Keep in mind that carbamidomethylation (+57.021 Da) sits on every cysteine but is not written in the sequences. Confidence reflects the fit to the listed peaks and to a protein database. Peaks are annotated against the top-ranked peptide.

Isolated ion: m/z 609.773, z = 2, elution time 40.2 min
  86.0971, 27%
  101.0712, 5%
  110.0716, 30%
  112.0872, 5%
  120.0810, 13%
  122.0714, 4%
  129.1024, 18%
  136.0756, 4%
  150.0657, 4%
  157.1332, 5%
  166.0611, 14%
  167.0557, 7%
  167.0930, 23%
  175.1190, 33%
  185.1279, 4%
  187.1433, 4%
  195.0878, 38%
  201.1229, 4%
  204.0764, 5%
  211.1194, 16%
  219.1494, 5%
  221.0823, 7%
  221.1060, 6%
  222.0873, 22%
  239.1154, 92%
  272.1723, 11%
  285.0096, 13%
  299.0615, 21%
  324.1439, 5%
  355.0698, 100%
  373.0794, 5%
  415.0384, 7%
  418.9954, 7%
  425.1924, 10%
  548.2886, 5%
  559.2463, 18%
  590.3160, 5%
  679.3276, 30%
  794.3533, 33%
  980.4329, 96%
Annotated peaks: {"y1": 175.1190, "y4": 548.2886, "y5": 679.3276, "y6": 794.3533, "y7": 980.4329, "y8^2": 559.2463, "b2": 239.1154, "b3": 425.1924, "b2-H2O": 221.1060, "a2": 211.1194, "internal-HW": 324.1439, "immonium L/I": 86.0971, "immonium H": 110.0716, "immonium R-NH3": 112.0872}
Suggested sequence: THWDMLMER
ID confidence: firm
Theoretical neutral mass: 1217.5321 Da | Share of listed intensity explained: 53% | Source protein: RNA polymerase-binding protein RbpA (rbpA, Q0RJ98) | Position in protein: 68-76 | Organism: Frankia alni | Observed mass: 1217.531 Da | Residues the ladder does not order: L6-E8

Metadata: Organism of origin: Frankia alni ACN14a. Conditions of this sample: strain: ACN14a. The proteins underwent trypsin digestion. MS/MS acquired on Q Exactive.